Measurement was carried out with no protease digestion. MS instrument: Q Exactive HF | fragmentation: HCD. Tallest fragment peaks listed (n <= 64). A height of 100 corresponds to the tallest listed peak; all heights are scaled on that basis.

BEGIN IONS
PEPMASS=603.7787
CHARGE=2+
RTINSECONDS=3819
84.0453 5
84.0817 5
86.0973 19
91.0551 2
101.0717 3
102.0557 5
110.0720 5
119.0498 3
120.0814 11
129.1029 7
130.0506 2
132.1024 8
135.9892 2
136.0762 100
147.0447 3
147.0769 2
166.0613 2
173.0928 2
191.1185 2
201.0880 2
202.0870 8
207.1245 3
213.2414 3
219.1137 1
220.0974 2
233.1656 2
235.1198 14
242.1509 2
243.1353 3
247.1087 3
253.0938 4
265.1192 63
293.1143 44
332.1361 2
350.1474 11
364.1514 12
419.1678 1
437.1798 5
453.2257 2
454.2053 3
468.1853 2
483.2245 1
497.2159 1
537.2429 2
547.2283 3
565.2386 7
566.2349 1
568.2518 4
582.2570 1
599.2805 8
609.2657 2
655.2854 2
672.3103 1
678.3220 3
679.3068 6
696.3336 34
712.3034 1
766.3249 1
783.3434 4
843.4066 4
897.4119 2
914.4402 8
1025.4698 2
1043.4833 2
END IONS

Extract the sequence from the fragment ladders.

Converting the precursor at m/z 603.7787 (2+) to neutral mass gives 1205.543 Da.

y series read C-terminus first; origin at water plus a proton (19.018):
y1 132.1024: +113.0846 = L/I
y? 599.2805: +467.1781 = a stretch that the mass alone does not identify
y? 696.3336: +97.0531 = P
y? 843.4066: +147.0730 = F
y? 914.4402: +71.0336 = A
y? 1043.4833: +129.0431 = E
Last y ion to whole peptide (MH+): 163.07 = Y

The b series goes from the N-terminus, and its starting value is a proton (1.007):
b2 293.1143: +292.1070 = a mass that would fit E + Y
b3 364.1514: +71.0371 = A

Putting the steps together: YEAFP(467.1781 Da)L. This is not a full sequence. I and L are not distinguished.

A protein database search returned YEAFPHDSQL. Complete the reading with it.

The gap of 467.1781 is HDSQ, calculated 467.176.
The peptide's calculated mass is 1205.535 Da.

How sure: very high, 99%
Peak labels:
m/z 132.1024: y(1)
m/z 599.2805: y(5)
m/z 696.3336: y(6)
m/z 843.4066: y(7)
m/z 914.4402: y(8)
m/z 1043.4833: y(9)
m/z 293.1143: b(2)
m/z 364.1514: b(3)
m/z 242.1509: y(2)-H2O
m/z 243.1353: y(2)-NH3
m/z 582.2570: y(5)-NH3
m/z 678.3220: y(6)-H2O
m/z 679.3068: y(6)-NH3
m/z 897.4119: y(8)-NH3
m/z 1025.4698: y(9)-H2O
m/z 265.1192: a(2)
m/z 173.0928: EA-CO internal
m/z 191.1185: AF-CO internal
m/z 201.0880: EA internal
m/z 207.1245: PH-CO internal
m/z 219.1137: AF internal
m/z 235.1198: PH internal
m/z 253.0938: HD internal
m/z 350.1474: PHD internal
m/z 437.1798: PHDS internal
m/z 453.2257: AFPH internal
m/z 468.1853: HDSQ internal
m/z 497.2159: FPHD internal
m/z 565.2386: PHDSQ internal
m/z 84.0453: imm(E-H2O)
m/z 86.0973: imm(L/I)
m/z 101.0717: imm(Q)
m/z 102.0557: imm(E)
m/z 110.0720: imm(H)
m/z 120.0814: imm(F)
m/z 136.0762: imm(Y)